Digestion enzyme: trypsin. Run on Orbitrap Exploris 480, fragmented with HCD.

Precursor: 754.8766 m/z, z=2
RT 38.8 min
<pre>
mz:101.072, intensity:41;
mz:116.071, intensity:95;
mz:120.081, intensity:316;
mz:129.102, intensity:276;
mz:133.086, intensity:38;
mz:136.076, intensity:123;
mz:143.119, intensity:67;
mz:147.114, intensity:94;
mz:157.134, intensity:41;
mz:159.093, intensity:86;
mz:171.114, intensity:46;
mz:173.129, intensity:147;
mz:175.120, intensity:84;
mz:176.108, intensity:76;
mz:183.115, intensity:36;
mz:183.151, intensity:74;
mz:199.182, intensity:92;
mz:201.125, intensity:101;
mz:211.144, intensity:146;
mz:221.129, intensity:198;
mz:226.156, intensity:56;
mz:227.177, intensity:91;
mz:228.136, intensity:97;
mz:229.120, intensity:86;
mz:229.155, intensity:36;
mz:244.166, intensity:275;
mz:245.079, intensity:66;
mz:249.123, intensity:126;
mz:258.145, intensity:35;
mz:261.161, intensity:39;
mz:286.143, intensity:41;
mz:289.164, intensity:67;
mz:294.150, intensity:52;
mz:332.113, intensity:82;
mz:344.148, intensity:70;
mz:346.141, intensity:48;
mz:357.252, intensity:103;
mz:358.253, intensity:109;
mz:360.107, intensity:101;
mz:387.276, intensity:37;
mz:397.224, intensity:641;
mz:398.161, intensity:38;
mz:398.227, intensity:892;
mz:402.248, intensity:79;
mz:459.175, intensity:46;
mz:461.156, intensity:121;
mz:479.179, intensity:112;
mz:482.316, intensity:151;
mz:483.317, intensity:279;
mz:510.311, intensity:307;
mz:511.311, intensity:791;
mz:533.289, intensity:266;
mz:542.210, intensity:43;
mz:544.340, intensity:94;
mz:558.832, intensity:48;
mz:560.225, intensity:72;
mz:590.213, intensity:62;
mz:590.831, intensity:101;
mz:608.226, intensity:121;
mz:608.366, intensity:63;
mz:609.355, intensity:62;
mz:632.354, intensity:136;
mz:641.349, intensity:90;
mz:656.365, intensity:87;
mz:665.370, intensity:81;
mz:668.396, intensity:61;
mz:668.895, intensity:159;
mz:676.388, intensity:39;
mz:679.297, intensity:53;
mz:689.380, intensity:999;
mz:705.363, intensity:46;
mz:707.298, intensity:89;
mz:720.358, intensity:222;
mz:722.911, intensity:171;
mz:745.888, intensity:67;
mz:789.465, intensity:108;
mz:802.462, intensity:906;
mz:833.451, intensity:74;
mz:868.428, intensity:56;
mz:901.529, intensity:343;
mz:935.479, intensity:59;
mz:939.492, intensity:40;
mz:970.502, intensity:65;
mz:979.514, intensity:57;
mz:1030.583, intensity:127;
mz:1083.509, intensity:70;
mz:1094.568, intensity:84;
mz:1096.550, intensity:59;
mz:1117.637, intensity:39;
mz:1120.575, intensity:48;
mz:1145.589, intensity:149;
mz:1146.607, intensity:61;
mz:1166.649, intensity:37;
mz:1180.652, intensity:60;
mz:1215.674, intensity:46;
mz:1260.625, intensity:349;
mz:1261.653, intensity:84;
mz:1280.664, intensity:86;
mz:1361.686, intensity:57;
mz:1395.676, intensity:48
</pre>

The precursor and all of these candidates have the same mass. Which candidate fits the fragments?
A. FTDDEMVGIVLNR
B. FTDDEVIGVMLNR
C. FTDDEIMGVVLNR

Option B: FTDDEVIGVMLNR.

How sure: 99%
Matched peaks: y1 at 175.120, y2 at 289.164, y3 at 402.248, y4 at 533.289, y5 at 632.354, y6 at 689.380, y7 at 802.462, y8 at 901.529, y9 at 1030.583, y10 at 1145.589, y11 at 1260.625, y12 at 1361.686, b2 at 249.123, b4 at 479.179, b5 at 608.226, b6 at 707.298, b3-H2O at 346.141, b5-H2O at 590.213, a2 at 221.129, a6 at 679.297, internal TDD at 332.113, internal DEV at 344.148, internal DDE at 360.107, internal DDEV at 459.175, internal TDDE at 461.156, immonium F at 120.081